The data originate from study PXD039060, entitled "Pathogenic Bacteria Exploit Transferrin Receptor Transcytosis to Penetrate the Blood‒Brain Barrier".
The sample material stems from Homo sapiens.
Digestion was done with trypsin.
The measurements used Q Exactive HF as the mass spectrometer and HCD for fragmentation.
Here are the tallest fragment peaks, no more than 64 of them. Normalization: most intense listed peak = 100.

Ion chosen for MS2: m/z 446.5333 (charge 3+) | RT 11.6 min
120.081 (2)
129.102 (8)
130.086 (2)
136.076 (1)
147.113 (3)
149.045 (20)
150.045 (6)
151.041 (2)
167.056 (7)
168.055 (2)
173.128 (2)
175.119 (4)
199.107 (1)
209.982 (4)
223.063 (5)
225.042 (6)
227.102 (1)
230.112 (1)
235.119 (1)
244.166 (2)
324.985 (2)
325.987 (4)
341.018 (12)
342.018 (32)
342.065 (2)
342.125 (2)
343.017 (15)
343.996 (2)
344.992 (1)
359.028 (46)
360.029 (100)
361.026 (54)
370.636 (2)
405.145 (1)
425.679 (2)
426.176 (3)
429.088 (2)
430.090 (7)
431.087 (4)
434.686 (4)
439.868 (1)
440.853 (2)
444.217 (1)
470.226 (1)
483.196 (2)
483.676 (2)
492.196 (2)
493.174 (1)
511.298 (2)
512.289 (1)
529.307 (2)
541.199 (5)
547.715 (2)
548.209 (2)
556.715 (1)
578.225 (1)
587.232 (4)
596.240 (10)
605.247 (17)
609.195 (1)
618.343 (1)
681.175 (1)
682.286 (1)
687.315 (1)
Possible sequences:
  KPEDWDERPK + a calcium ion in place of two protons (+37.947 Da) (site open) | 90%
Protein's organism: Homo sapiens | Neutral mass: 1336.578 Da
Assigned peaks: 129.102 [y1-H2O] | 130.086 [y1-NH3] | 147.113 [y1] | 227.102 [b4-NH3^2] | 244.166 [y2] | 405.145 [b6^2] | 425.679 [y6-H2O^2] | 426.176 [y6-NH3^2] | 434.686 [y6^2] | 440.853 [precursor-NH3^3] | 470.226 [b4] | 483.196 [y7-H2O^2] | 492.196 [y7^2] | 511.298 [y4-H2O] | 512.289 [y4-NH3] | 529.307 [y4] | 547.715 [b8^2] | 548.209 [y8-NH3^2] | 556.715 [y8^2] | 587.232 [b9-H2O^2] | 596.240 [b9^2] | 605.247 [y9^2] | 682.286 [y5]